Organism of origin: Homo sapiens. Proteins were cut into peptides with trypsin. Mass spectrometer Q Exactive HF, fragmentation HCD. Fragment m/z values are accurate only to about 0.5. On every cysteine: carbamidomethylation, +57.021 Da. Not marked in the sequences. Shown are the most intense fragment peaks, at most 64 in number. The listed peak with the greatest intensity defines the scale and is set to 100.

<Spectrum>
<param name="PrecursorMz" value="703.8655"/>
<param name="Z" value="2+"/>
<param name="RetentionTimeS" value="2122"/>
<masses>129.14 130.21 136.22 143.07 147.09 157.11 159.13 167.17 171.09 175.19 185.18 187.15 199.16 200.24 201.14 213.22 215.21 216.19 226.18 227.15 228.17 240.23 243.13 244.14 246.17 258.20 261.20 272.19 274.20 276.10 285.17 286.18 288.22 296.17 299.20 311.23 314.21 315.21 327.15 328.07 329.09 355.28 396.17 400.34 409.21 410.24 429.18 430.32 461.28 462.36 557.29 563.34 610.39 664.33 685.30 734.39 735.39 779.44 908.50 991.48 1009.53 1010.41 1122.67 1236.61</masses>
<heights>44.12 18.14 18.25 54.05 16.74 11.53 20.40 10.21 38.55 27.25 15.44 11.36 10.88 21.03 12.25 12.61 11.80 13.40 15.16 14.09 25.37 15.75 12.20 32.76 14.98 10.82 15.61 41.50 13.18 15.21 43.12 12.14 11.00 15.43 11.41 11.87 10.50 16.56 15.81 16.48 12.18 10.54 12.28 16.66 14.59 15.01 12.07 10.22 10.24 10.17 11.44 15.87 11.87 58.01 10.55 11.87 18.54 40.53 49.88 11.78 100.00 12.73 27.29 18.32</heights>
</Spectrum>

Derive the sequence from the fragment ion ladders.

For the precursor at m/z 703.8655 in charge state 2+, the neutral mass is 1405.716 Da.

y ladder as read from the C-terminus, with water plus a proton (19.018) as the base:
y1 175.19: +156.17 = R
y2 272.19: +97.00 = P
y3 400.34: +128.15 = K/Q
y4 563.34: +163.00 = Y
y5 664.33: +100.99 = T
y6 779.44: +115.11 = D
y7 908.50: +129.06 = E
y8 1009.53: +101.03 = T
y9 1122.67: +113.14 = L/I
y10 1236.61: +113.94 = N
Gap between the last y ion and the whole peptide (MH+): 170.11 = possibly A + V, or G + L/I (order not shown)

b series, read from the N-terminus, beginning at a proton (1.007):
b2 171.09: +170.08 = possibly A + V, or G + L/I (order not shown)
b3 285.17: +114.08 = N

Result: (170.08 Da)NLTEDTY(K/Q)PR, incomplete where a mass is shown. Each L may be isoleucine.

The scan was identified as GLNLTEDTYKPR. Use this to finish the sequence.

GL weighs 170.106, for the gap of 170.08.
The whole peptide comes to 1405.720 Da, against 1405.716 measured.

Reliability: 0.99
Ion assignments: imm Y (136.22), a2 (143.07), y1-18 (157.11), b2 (171.09), y1 (175.19), y2 (272.19), b3 (285.17), y3 (400.34), y4 (563.34), b6-18 (610.39), y5 (664.33), y6 (779.44), y7 (908.50), y8-18 (991.48), y8 (1009.53), y8 13C (1010.41), y9 (1122.67), y10 (1236.61)